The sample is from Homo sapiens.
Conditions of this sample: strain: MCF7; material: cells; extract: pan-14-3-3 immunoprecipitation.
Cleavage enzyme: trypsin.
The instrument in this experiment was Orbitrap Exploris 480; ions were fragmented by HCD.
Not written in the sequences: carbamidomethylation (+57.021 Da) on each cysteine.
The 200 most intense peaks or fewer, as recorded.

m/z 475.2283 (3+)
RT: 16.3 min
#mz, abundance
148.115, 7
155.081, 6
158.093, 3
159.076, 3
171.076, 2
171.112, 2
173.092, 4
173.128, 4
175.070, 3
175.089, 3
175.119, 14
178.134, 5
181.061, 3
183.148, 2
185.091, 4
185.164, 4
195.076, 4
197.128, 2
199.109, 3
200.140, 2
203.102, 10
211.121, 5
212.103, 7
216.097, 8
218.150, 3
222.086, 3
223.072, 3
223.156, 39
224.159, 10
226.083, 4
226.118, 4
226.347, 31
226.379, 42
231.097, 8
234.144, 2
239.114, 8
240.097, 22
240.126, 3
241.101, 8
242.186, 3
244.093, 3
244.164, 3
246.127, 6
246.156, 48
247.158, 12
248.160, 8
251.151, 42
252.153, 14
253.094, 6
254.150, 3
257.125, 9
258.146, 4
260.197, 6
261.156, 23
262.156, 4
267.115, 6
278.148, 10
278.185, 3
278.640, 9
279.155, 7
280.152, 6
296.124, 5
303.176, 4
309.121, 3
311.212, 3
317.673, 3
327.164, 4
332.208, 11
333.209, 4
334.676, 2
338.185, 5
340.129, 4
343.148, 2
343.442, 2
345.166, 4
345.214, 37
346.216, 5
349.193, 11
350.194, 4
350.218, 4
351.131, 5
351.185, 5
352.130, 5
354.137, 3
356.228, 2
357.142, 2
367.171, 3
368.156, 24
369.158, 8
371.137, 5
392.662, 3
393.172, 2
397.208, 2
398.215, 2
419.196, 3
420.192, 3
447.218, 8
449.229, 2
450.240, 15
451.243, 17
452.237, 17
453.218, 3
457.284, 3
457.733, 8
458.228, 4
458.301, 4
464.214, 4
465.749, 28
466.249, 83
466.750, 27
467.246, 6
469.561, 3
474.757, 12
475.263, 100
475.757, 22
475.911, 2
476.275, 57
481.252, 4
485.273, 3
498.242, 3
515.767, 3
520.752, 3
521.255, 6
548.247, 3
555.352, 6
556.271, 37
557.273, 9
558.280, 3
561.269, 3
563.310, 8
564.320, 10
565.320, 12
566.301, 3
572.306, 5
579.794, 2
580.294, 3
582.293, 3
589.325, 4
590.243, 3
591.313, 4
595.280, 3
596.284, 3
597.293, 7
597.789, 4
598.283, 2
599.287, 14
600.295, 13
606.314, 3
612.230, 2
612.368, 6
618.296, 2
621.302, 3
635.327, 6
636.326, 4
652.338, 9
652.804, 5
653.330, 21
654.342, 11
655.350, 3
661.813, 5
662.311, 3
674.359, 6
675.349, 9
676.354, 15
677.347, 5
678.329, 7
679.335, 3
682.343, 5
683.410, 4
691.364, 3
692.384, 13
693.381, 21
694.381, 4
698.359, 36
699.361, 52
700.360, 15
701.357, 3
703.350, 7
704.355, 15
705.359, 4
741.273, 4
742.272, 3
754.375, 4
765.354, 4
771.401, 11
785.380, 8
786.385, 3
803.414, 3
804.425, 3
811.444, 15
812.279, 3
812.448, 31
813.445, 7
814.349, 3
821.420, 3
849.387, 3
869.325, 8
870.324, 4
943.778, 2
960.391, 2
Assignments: 345.214 y3; 458.301 y4; 555.352 y5; 612.368 y6; 683.410 y7; 812.448 y8; 597.293 y11(2+); 661.813 y12(2+); 231.097 b2; 612.230 b5; 741.273 b6; 371.137 b6(2+); 869.325 b8; 398.215 y8-NH3(2+); 652.804 y12-H2O(2+); 203.102 a2; 469.561 parent-NH3(3+); 346.216 y3 M+1; 597.789 y11(2+) M+1; 662.311 y12(2+) M+1; 742.272 b6 M+1; 813.445 y8 M+1; 870.324 b8 M+1
Match: TEDHEEAGPLPTK 90%
Modifications: none | Precursor error: +0.3 ppm | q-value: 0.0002 | Protein match: Transmembrane protein 59 (TMEM59, Q9BXS4) | Residues: 303-315 | Precursor neutral mass: 1422.663 Da | Order not fixed by the main ion series: D3-E5, P11-K13